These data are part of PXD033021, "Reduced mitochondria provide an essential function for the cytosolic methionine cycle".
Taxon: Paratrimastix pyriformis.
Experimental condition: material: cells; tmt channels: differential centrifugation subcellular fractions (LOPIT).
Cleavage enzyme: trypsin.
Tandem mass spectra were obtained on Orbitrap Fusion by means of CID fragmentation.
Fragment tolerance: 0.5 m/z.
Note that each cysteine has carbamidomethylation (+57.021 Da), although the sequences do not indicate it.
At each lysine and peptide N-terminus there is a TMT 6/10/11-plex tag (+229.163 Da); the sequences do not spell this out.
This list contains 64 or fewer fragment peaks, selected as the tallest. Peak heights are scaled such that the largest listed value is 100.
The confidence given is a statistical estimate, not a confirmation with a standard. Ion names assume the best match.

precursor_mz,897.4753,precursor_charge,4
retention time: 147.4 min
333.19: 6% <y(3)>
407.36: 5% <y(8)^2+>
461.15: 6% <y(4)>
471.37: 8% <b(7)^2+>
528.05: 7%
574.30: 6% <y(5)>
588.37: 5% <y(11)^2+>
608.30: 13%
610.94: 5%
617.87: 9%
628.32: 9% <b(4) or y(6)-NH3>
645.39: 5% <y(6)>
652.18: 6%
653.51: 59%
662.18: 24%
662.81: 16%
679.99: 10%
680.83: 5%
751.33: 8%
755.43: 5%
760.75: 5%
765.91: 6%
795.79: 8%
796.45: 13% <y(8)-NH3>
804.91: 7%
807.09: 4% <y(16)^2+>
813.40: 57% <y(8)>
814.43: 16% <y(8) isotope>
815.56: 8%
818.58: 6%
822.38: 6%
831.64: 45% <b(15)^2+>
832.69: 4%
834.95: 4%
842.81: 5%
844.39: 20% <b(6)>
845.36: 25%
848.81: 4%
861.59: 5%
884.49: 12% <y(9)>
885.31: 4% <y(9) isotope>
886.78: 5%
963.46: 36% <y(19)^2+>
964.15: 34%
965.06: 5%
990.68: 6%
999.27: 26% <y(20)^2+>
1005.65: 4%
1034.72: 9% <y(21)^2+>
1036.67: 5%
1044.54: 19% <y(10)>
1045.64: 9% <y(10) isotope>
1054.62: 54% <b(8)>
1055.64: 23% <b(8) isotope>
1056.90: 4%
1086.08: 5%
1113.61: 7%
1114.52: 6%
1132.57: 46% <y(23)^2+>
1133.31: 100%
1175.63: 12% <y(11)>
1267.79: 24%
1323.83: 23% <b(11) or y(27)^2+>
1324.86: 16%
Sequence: STPLSEPLPTAPVAAPESPAVAVMCAPAALQSAR [probable]
Molecular formula: C154[13C]4H261N40[15N]O49S2 | Calculated mass: 3585.8738 Da | Backbone bonds with an ion: 16 of 33 | Protein match: 6-deoxyerythronolide-B synthase EryA1 (PAPYR_2110, A0ABQ8UUU9) | Protein positions: 3750-3783 | Organism: Paratrimastix pyriformis | Measured neutral mass: 3585.872 Da | Order not shown by the fragments: S1-E6, P9-A11, P12-V13, P16-S18, P19-V23, P27-A28, S32-R34